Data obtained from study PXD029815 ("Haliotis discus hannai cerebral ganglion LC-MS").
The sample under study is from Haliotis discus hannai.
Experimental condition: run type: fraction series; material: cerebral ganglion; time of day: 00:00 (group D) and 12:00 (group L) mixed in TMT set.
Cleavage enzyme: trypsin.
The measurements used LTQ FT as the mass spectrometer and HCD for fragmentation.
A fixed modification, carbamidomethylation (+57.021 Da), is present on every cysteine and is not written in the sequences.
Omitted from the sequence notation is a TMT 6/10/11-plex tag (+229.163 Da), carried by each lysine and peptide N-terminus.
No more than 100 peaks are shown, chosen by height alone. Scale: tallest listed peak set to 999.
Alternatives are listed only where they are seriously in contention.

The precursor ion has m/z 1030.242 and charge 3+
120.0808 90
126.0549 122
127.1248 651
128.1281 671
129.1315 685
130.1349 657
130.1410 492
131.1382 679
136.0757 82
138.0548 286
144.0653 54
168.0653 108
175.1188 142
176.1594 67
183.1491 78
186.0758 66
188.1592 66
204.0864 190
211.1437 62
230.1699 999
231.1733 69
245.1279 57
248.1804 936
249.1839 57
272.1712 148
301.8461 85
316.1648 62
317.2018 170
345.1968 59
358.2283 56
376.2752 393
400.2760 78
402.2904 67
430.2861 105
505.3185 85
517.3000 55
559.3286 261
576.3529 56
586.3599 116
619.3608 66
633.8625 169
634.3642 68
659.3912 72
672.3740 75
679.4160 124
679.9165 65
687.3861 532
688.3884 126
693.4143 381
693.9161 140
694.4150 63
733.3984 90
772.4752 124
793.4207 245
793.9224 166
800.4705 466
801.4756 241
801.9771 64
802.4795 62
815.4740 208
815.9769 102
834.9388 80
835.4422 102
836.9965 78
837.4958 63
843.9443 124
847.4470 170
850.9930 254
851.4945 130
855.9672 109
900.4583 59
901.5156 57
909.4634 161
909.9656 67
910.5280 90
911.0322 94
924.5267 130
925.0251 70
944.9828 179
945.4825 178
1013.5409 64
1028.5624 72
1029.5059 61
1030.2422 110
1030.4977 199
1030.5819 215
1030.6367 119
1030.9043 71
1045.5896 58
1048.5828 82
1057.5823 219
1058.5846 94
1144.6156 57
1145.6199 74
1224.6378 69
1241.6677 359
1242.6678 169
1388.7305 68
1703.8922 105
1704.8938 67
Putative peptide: SIEQLPMKPFAFPSPLNNNEK
How sure: 0.99
Other possibilities: nothing close
PTMs: only the fixed ones; Matched intensity: 68%; Protein: Hemocyanin type 1 (A0A7R6RYX0); Protein positions: 678-698; Measured neutral mass: 3087.704 Da; Cleavage: one end was not made by the enzyme; Residues whose order the peaks leave open: P6-M7, P9-F10, P15-L16
Fragment annotation:
y1 +K 376.2752
y2 +E 505.3185
y3 +N 619.3608
y4 +N 733.3984
y5 +N 847.4470
y7 +PL 1057.5823
y8 +S 1144.6156
y9 +P 1241.6677
y10 +F 1388.7305
y13 +PFA 1703.8922
b1 +S 317.2018
b2 +I 430.2861
b3 +E 559.3286
b4 +Q 687.3861
b5 +L 800.4705
b7 +PM 1028.5624
b8++ +K 693.4143
b10++ +PF 815.4740
b11++ +A 850.9930
b12++ +F 924.5267
y9-NH3 1224.6378
y13-NH3++ 843.9443
a2 402.2904
a4 659.3912
a5 772.4752
p+++ 1030.2422
int(LP-CO) 183.1491
int(LP) 211.1437
int(PF) 245.1279
int(PFA) 316.1648
int(PMK) 586.3599
int(PMKPFA) 901.5156
imm(F) 120.0808
cleaved tag 230.1699
reporter 127.1248
reporter 128.1281
reporter 129.1315
reporter 130.1349
reporter 130.1410
reporter 131.1382
cleaved tag isotope 231.1733
b4 isotope 688.3884
b8++ isotope 693.9161
b8++ 2nd isotope 694.4150
b5 isotope 801.4756
b5 2nd isotope 802.4795
b10++ isotope 815.9769
b11++ isotope 851.4945
b12++ isotope 925.0251
p+++ isotope 1030.5819
y7 isotope 1058.5846
y8 isotope 1145.6199
y9 isotope 1242.6678
y13 isotope 1704.8938